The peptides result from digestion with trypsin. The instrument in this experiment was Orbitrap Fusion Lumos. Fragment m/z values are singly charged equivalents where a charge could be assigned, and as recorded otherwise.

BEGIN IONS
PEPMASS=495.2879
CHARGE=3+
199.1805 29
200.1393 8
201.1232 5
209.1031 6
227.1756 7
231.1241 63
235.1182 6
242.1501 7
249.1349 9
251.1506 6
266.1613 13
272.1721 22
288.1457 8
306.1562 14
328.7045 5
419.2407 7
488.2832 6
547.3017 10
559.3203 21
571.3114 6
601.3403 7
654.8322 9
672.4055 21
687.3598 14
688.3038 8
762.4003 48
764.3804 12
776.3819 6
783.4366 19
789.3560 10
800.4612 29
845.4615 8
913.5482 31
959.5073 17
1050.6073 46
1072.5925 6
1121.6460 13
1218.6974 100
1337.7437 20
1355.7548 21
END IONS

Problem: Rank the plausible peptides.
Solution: KHPAHLQLANNLK (very high, 99%)

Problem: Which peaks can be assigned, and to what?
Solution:
488.2832 y4
559.3203 y5
672.4055 y6
800.4612 y7
913.5482 y8
1050.6073 y9
1121.6460 y10
1218.6974 y11
1355.7548 y12
266.1613 b2
571.3114 b5
1337.7437 b12
783.4366 y7-NH3
601.3403 y11-NH3 2+
249.1349 b2-NH3
547.3017 b10-NH3 2+
209.1031 internal-AH
235.1182 internal-HP
242.1501 internal-LQ
251.1506 internal-HL
306.1562 internal-HPA
419.2407 internal-PAHL

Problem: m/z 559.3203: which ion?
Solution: m/z 559.3203 is assigned as y5, that is, the last 5 residues (ANNLK), charge 1+.

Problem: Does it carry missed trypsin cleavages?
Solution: Yes, 1; the enzyme did not cut after K1.

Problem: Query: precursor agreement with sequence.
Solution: The theoretical value, m/z 495.2879, yields a relative error of 0.0 ppm.

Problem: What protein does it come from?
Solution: Methionine--tRNA ligase, cytoplasmic (MES1, P00958), residues 12 to 24.